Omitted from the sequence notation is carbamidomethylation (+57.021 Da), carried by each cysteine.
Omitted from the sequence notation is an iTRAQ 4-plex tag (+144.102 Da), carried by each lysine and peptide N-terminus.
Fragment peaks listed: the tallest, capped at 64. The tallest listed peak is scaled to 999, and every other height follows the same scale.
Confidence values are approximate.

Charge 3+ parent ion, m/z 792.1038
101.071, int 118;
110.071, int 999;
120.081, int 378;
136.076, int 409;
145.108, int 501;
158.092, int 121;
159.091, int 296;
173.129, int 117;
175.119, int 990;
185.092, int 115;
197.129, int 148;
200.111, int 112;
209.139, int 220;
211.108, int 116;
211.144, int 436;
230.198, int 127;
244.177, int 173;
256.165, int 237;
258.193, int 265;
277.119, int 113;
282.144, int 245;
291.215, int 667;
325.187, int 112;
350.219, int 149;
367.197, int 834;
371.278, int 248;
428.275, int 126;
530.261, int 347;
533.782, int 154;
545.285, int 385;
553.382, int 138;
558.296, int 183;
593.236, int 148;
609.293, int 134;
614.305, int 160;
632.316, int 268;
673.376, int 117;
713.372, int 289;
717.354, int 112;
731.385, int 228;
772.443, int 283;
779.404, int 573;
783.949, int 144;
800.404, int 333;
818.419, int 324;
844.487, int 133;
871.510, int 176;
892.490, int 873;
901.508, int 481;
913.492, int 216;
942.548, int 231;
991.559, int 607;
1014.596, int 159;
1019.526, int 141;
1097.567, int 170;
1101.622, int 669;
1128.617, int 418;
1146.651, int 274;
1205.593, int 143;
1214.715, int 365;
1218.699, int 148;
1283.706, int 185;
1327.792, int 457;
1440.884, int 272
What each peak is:
m/z 110.07: imm(H)
m/z 120.08: imm(F)
m/z 145.11: tag ion
m/z 158.09: y1-NH3
m/z 159.09: imm(W)
m/z 175.12: y1
m/z 244.18: b1
m/z 277.12: FE internal
m/z 350.22: LHV internal
m/z 545.29: b3
m/z 614.31: b4-H2O
m/z 632.32: b4
m/z 713.37: b5-H2O
m/z 731.39: b5
m/z 779.40: y7
m/z 800.40: b6-H2O
m/z 818.42: b6
m/z 892.49: y8
m/z 913.49: b7-H2O
m/z 991.56: y9
m/z 1128.62: y10
Assignment: VWDSVSLTTLHVIGLGTFER
How sure: 0.99
Chemical formula: C106[13C]3H172N27[15N]O31 | Mass error: +3.4 ppm | Intensity explained: 45% | Bond coverage: 10 of 19 | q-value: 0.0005 | Residues whose order the peaks leave open: W2-D3, L7-L10, G14-E19

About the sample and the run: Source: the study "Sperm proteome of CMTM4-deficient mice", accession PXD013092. The specimen is from Mus musculus. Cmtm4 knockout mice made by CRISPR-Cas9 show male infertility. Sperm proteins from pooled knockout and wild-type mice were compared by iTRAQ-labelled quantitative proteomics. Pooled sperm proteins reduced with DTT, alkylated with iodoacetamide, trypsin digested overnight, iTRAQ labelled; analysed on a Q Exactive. Experimental condition: material: sperm; itraq mix: Cmtm4 knockout and wild type. Digested with trypsin. The experiment used Q Exactive as its mass spectrometer.